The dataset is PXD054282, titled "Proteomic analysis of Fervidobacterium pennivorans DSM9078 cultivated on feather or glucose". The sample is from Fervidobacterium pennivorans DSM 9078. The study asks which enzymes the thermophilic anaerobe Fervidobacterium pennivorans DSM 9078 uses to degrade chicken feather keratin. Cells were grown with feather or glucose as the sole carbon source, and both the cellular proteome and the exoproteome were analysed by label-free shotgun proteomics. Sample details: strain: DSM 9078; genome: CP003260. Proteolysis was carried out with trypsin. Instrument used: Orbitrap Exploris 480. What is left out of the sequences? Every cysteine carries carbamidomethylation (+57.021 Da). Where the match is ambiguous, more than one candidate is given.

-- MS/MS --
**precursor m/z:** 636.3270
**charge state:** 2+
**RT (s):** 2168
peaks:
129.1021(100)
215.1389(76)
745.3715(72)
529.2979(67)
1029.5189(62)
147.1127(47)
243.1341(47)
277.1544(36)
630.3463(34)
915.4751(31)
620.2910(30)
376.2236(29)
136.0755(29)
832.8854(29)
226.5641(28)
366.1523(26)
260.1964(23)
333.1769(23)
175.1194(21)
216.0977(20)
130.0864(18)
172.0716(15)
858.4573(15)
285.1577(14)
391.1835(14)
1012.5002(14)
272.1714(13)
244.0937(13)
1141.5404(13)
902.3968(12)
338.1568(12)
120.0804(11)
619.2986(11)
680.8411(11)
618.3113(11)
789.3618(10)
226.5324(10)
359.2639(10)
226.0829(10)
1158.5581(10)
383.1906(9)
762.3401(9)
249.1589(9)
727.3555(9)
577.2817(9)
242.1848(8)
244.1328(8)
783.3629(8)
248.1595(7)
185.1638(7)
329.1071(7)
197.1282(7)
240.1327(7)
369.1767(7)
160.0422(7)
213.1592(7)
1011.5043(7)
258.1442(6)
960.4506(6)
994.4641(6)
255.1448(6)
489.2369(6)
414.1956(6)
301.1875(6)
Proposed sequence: LENGIDTPVGEK
Match probability: 99%
Modifications: none; Precursor mass error: -0.8 ppm; Bond coverage: 9 of 11; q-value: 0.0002; Measured neutral mass: 1270.639 Da
Annotation:
y1	147.11
y3	333.18
y5	529.30
y6	630.35
y7	745.37
y8	858.46
y9	915.48
y10	1029.52
y11	1158.56
b2	243.13
b4	414.20
y1-H2O	129.10
y1-NH3	130.09
y2-H2O	258.14
y7-H2O	727.36
y10-H2O	1011.50
y10-NH3	1012.50
y11-NH3	1141.54
a2	215.14
internal-NG	172.07
internal-PV	197.13
internal-EN-CO	216.10
internal-EN-H2O	226.08
internal-EN	244.09
internal-NGI	285.16
internal-PVGE	383.19